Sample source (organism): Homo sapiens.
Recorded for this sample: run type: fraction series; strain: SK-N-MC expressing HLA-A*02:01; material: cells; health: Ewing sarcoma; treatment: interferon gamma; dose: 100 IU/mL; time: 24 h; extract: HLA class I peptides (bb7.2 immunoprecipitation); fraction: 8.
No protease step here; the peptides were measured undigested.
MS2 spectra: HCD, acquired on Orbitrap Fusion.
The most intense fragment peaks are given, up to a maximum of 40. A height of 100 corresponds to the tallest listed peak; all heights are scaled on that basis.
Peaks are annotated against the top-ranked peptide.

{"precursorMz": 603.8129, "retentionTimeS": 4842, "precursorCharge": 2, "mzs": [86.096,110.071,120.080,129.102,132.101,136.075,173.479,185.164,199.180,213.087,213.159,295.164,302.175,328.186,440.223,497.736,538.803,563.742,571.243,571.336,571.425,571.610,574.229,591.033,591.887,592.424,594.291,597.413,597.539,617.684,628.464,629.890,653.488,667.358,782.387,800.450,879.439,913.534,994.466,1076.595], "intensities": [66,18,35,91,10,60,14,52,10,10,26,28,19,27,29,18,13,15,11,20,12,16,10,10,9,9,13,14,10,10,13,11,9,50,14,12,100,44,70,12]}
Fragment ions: 667.358 y5, 782.387 y6, 879.439 y7, 440.223 y7++, 994.466 y8, 497.736 y8++, 213.159 b2, 328.186 b3, 185.164 a2, 213.087 int. DP, 86.096 immonium L/I, 120.080 immonium F
Best hit: VLDPDLRMTF
Probability: 90%
Theoretical neutral mass: 1205.6114 Da
Backbone bonds with an ion: 4 of 9
Observed mass: 1205.611 Da